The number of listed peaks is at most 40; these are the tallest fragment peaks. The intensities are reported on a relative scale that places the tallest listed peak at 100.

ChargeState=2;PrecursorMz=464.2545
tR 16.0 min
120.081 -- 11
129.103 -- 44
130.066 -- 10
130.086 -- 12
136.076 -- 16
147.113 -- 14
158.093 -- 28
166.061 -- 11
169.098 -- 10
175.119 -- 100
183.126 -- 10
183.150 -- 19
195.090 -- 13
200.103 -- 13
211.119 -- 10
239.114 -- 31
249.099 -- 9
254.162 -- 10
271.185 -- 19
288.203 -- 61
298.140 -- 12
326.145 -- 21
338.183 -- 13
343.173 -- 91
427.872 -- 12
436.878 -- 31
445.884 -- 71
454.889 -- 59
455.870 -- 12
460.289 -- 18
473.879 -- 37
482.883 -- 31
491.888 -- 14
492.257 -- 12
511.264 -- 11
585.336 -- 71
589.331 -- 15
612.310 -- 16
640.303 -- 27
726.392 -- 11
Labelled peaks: 175.119 is y1 | 288.203 is y2 | 585.336 is y5 | 343.173 is b3 | 511.264 is b5 | 640.303 is b6 | 158.093 is y1-NH3 | 211.119 is b2-NH3 | 326.145 is b3-NH3 | 612.310 is a6 | 169.098 is internal PA | 298.140 is internal PAE
Suggested sequence: RADPAELR
How sure: secure, 99%
Mods: none; Molecular formula: C38H66N14O13; Explained intensity: 44%; Backbone bonds with an ion: 4 of 7; Measured neutral mass: 926.494 Da; Order not fixed by the main ion series: R1-D3, P4-A5

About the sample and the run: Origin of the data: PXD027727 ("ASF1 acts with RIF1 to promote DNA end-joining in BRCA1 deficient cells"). Source species: Homo sapiens. The sample: strain: HEK293T; material: cells; genotype: overexpression of SFB-tagged ASF1A; treatment: bait: SFB-ASF1A; extract: tandem affinity purification. Proteins were proteolysed with trypsin. Precursors were fragmented using HCD; instrument: Q Exactive HF.